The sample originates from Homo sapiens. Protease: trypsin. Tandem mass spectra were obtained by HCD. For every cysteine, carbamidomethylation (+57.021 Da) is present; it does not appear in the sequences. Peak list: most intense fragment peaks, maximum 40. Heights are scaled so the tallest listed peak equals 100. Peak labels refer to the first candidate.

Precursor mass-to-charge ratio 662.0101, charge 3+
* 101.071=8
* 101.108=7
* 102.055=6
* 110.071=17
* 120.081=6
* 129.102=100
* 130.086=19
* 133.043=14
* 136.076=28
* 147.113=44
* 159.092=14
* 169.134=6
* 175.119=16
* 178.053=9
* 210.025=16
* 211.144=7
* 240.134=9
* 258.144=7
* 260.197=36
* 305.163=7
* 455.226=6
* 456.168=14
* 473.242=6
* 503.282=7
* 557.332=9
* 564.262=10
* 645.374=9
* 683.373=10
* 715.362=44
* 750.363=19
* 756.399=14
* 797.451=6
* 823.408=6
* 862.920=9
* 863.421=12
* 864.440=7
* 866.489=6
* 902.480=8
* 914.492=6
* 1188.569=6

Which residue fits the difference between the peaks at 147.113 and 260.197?
They sit 113.084 apart, and that matches leucine or isoleucine (L/I) (residue mass 113.084).

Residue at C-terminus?
Lysine [K].

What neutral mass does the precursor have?
Evaluating 3 × (m/z − 1.00728) gives 1983.008 Da.

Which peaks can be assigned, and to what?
{"147.113": "y1 +K", "260.197": "y2 +I", "503.282": "y4 +QD", "715.362": "y6 +PD", "914.492": "y8 +AK", "1188.569": "y10 +NC", "756.399": "y13++ +PLL", "258.144": "b2 +KE", "683.373": "b6", "862.920": "b15++", "129.102": "y1-H2O", "130.086": "y1-NH3", "240.134": "b2-H2O", "455.226": "b4-H2O", "101.108": "a1", "101.071": "imm(Q)", "102.055": "imm(E)", "133.043": "imm(C(cam))", "863.421": "b15++ 13C"}

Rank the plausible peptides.
KENTPLLNCAKPDQDIK
Posterior probability: 99%

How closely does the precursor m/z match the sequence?
Calc. m/z 662.0105, error -0.5 ppm.

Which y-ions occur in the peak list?
y1, y2, y4, y6, y8, y10 and y13.

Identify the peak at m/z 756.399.
The signal at m/z 756.399 corresponds to y13++, namely the last 13 residues (PLLNCAKPDQDIK), charge 2+.